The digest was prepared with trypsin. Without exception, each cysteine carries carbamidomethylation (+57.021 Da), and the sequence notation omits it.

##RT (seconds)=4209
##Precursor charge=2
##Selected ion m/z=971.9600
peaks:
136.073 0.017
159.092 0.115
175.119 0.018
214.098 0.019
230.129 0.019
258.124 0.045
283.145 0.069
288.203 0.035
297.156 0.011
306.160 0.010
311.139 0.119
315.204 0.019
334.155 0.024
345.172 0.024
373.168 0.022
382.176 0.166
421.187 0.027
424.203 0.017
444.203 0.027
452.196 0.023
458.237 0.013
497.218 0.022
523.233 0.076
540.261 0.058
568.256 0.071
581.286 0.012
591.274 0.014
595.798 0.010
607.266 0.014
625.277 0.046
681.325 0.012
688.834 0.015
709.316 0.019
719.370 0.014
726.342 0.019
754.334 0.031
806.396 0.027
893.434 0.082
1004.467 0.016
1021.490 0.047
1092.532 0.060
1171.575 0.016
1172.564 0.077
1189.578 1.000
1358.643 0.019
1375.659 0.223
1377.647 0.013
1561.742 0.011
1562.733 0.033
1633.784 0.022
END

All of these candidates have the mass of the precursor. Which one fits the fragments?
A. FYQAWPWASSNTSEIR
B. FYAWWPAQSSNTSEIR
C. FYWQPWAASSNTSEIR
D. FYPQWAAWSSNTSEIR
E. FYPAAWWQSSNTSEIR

B: FYAWWPAQSSNTSEIR.

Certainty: high
What each peak is:
y1+: 175.119
y2+: 288.203
y6+: 719.370
y7+: 806.396
y8+: 893.434
y9+: 1021.490
y10+: 1092.532
y11+: 1189.578
y12+: 1375.659
y13+: 1561.742
b2+: 311.139
b3+: 382.176
b4+: 568.256
b5+: 754.334
y9-NH3+: 1004.467
y11-H2O+: 1171.575
y11-NH3+: 1172.564
y12-NH3+: 1358.643
a2+: 283.145
a4+: 540.261
a5+: 726.342
AW-CO internal: 230.129
AW internal: 258.124
PAQ internal: 297.156
WW-CO internal: 345.172
WW internal: 373.168
YAW internal: 421.187
AWW internal: 444.203
YAWW internal: 607.266
imm. Y: 136.073
imm. W: 159.092